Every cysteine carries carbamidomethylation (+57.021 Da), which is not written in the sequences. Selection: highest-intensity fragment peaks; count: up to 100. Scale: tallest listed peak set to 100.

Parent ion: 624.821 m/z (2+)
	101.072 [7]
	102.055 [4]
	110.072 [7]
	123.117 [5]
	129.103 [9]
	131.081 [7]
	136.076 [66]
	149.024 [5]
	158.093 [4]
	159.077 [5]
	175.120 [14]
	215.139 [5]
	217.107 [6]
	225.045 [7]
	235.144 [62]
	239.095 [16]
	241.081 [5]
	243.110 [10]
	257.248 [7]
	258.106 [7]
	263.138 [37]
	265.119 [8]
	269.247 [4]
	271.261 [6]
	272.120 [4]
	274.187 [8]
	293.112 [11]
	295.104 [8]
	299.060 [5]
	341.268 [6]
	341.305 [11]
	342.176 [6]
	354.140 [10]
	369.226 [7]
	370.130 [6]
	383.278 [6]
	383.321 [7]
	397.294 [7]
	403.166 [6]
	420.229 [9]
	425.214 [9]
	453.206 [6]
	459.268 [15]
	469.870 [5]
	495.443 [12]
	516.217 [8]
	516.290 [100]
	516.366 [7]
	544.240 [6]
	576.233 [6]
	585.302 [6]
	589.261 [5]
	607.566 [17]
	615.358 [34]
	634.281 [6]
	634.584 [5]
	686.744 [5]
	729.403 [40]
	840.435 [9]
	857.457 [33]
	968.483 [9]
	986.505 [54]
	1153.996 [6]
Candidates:
- VYEQNVGGQVR | near certain, 99%
Modified residues: none; Calculated monoisotopic mass: 1247.6258 Da; Backbone bonds with an ion: 8 of 10; From protein: Phosphoribosylformylglycinamidine synthase (purL, A0AAW9D2S8); Residues: 429-439
Peak labels: 516.29 -> y5, 136.08 -> imm. Y, 235.14 -> a2, 986.51 -> y9, 729.40 -> y7, 263.14 -> b2, 615.36 -> y6, 857.46 -> y8, 459.27 -> y4, 175.12 -> y1, 293.11 -> int(YE), 243.11 -> int(QN), 968.48 -> y9-H2O, 840.44 -> y8-NH3, 274.19 -> y2, 265.12 -> int(YE-CO), 101.07 -> imm. Q, 634.28 -> b5, 342.18 -> int(QNV), 102.06 -> imm. E, 158.09 -> y1-NH3

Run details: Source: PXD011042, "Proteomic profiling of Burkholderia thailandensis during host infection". Species listed for the study: Homo sapiens and Burkholderia thailandensis. Click reaction with biotin-alkyne and streptavidin enrichment; short SDS-PAGE lane cut into 10 bands, in-gel trypsin digestion; nanoLC C18 coupled to Q Exactive, data-dependent top-15, label-free spectral counting. Sample details: extract: total lysate (input); fraction: gel band 9. The proteins were cleaved with trypsin. Spectra from Q Exactive.